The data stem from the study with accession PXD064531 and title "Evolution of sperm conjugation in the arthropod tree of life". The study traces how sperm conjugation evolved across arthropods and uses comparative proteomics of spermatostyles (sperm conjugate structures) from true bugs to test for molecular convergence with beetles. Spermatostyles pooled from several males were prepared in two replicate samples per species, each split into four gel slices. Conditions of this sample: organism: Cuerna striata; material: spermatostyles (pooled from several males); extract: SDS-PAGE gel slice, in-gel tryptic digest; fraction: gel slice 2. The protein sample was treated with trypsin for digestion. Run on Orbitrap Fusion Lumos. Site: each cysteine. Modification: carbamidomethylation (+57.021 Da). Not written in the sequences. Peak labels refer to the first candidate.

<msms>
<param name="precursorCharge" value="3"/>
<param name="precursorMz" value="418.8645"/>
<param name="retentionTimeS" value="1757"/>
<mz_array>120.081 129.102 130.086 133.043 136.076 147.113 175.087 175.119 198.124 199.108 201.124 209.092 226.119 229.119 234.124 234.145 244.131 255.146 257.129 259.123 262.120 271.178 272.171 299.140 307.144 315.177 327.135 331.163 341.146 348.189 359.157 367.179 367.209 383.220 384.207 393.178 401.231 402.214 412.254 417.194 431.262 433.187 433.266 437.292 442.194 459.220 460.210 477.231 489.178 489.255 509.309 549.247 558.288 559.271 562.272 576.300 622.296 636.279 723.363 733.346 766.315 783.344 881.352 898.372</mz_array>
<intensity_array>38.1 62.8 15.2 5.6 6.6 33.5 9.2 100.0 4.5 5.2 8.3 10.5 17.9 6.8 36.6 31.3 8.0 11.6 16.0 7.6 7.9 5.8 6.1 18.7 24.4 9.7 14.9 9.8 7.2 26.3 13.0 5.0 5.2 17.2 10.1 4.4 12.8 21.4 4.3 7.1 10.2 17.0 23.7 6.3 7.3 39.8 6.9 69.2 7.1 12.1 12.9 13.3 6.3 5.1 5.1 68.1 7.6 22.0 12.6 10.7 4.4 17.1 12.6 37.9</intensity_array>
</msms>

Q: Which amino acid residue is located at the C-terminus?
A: That is lysine (K).

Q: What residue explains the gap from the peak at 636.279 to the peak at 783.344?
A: Observed difference: 147.065. Matching residue: phenylalanine (F). Residue mass: 147.068.

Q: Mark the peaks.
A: 120.081 imm F | 129.102 y1-H2O | 130.086 y1-NH3 | 133.043 imm C(cam) | 147.113 y1 | 201.124 a2 | 229.119 b2 | 307.144 y2 | 359.157 internal-DKD | 417.194 y3-H2O | 549.247 y4 | 636.279 y5 | 766.315 y6-NH3 | 783.344 y6 | 881.352 y7-NH3 | 898.372 y7

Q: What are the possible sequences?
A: IDKDFSNQCK - 99%

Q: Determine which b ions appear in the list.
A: b2.

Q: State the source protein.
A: Uncharacterized protein (g.42291, A0A1B6FCV9, Cuerna arida), residues 491 to 500.

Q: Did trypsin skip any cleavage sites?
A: Yes: after K3 (1 in all).

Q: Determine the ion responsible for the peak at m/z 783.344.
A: Ion y6 is the peak at m/z 783.344: the last 6 residues (FSNQCK), charge 1+.